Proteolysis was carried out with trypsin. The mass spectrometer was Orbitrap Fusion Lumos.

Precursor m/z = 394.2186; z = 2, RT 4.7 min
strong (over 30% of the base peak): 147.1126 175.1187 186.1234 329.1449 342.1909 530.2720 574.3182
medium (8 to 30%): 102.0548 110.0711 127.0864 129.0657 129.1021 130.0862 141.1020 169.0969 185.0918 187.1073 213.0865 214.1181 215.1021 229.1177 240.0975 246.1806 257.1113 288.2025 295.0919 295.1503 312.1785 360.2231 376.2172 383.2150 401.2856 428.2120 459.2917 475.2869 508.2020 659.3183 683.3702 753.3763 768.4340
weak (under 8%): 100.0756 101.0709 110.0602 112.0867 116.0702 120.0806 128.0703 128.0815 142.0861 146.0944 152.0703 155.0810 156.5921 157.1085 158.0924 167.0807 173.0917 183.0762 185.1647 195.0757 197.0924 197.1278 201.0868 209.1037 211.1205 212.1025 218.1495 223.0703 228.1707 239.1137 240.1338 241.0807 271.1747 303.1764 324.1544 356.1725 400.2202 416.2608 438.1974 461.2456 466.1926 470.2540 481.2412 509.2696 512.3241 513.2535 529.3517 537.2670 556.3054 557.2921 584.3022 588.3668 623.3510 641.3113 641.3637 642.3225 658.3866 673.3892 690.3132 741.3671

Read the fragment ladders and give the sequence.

The neutral mass calculated from the precursor m/z 394.2186 and charge 2+ is 786.423 Da.

y series read C-terminus first; origin at water plus a proton (19.018):
y1 147.1126: +128.0948 = K
y2 246.1806: +99.0680 = V
y3 360.2231: +114.0425 = N
y4 459.2917: +99.0686 = V
y5 574.3182: +115.0265 = D
y6 673.3892: +99.0710 = V
Whole peptide (MH+) minus the last y ion: 114.04 = N

The b series is read from the N-terminus and starts from a proton (1.007):
b2 214.1181: +213.1108 = a gap that could be G + R, or N + V
b3 329.1449: +115.0268 = D
b4 428.2120: +99.0671 = V
Remaining mass between the last b ion and MH+ - H2O: 341.21 = a gap, left open

Match: NVDVNVK, calculated mass 786.424 Da.

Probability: 99%
Peak labels: 147.11 y1; 246.18 y2; 360.22 y3; 459.29 y4; 574.32 y5; 673.39 y6; 214.12 b2; 329.14 b3; 428.21 b4; 129.10 y1-H2O; 130.09 y1-NH3; 228.17 y2-H2O; 556.31 y5-H2O; 557.29 y5-NH3; 197.09 b2-NH3; 186.12 a2; 400.22 a4